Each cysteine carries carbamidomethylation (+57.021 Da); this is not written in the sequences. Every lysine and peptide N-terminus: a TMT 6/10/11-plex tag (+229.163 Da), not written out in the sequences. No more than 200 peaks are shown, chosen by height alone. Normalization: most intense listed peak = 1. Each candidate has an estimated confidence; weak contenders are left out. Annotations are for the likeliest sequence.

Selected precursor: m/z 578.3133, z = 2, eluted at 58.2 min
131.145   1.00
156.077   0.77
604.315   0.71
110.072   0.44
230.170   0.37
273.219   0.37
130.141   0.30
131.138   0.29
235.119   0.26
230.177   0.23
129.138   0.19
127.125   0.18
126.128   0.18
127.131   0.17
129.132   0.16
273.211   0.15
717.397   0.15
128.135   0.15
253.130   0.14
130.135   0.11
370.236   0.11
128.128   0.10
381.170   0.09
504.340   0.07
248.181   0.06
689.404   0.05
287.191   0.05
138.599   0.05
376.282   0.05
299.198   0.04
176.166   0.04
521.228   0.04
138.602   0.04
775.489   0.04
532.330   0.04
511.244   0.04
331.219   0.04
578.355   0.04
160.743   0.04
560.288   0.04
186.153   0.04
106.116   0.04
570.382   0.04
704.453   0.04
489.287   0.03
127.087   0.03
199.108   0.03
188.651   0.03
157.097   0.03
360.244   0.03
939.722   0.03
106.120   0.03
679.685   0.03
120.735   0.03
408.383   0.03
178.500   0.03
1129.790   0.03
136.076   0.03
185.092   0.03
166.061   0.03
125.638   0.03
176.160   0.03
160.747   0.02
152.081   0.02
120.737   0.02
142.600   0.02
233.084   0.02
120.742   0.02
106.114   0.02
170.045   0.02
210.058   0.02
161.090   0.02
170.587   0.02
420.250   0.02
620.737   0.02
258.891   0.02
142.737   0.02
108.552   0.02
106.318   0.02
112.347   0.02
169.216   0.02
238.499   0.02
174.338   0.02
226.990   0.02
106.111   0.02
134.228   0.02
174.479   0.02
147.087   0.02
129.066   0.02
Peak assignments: [(110.072, "imm. H"), (126.128, "reporter ion"), (127.125, "reporter ion"), (127.131, "reporter ion"), (128.128, "reporter ion"), (128.135, "reporter ion"), (129.132, "reporter ion"), (129.138, "reporter ion"), (130.135, "reporter ion"), (130.141, "reporter ion"), (131.138, "reporter ion"), (131.145, "reporter ion"), (156.077, "y1"), (157.097, "int SP-28"), (185.092, "int SP"), (230.170, "tag ion"), (235.119, "y2-18"), (253.130, "y2"), (287.191, "b1"), (360.244, "a2"), (489.287, "b3"), (604.315, "b4"), (689.404, "a5"), (717.397, "b5")]
Assignment: GTTDIVSPH
Estimated confidence: confident
Formula: C47[13C]4H83N12[15N]O17; Monoisotopic mass: 1154.6134 Da; Precursor mass error: -1.2 ppm; Backbone bonds with an ion: 6 of 8; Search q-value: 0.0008; Protein match: RuvB-like helicase 1 (pont, Q9VH07); Protein's organism: Drosophila melanogaster; Measured neutral mass: 1154.612 Da

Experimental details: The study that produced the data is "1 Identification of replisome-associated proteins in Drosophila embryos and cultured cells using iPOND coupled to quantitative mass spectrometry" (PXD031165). Organism of origin: Drosophila melanogaster. Sample details: material: whole embryos; time: 3-5 h after egg laying (post-MZT); extract: iPOND streptavidin pull-down of EdU-labelled nascent chromatin; multiplexed conditions: EdU pulse and thymidine chase replicates. The proteins underwent trypsin digestion. Fragmentation used: HCD.